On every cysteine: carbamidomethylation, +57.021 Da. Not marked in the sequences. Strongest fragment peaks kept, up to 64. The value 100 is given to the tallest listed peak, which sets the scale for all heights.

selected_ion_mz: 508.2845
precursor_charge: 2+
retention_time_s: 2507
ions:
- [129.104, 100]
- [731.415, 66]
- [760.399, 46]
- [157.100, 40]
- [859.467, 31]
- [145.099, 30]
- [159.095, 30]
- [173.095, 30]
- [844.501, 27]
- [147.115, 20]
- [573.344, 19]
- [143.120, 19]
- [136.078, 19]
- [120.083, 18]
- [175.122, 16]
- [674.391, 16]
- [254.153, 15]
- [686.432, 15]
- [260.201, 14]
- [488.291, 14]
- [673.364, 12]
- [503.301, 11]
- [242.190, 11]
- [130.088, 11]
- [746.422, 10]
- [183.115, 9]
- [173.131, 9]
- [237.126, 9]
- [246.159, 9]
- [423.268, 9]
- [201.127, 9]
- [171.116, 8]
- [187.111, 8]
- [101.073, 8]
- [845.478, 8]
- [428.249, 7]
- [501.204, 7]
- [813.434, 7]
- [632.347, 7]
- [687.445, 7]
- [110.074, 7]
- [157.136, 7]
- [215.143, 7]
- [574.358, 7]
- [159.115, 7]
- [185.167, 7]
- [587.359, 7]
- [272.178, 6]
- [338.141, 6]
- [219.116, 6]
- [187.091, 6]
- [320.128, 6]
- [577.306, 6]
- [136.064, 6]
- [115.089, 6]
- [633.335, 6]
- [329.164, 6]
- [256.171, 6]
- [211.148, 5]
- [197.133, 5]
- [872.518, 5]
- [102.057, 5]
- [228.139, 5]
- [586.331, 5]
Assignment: GVVSSYYLK
Chance of being right: 99%
PTMs: none
Formula: C48H74N10O14
Intensity explained: 38%
Cleavages seen: 7 of 8
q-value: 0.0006
Measured neutral mass: 1014.554 Da
Labelled peaks: y1 at 147.115 | y2 at 260.201 | y3 at 423.268 | y4 at 586.331 | y5 at 673.364 | y6 at 760.399 | y7 at 859.467 | b2 at 157.100 | b3 at 256.171 | y1-NH3 at 130.088 | y2-H2O at 242.190 | a2 at 129.104 | internal SSY-H2O at 320.128 | internal SSY at 338.141 | internal SSYY at 501.204 | imm(Y) at 136.078
Probably mixed in: TAIGSVIEAR, charge 2, m/z 508.80; its peaks: b2 at 173.095 | y1 at 175.122 | y2 at 246.159 | y4 at 488.291 | y5 at 587.359 | y6 at 674.391 | y7 at 731.415 | y8 at 844.501

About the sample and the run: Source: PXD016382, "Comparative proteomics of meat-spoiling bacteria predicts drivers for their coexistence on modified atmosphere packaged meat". The sample: material: bacterial cells; medium: meat simulation medium; time: exponential growth phase. Digest: trypsin. Fragmentation: HCD; instrument: Q Exactive HF-X.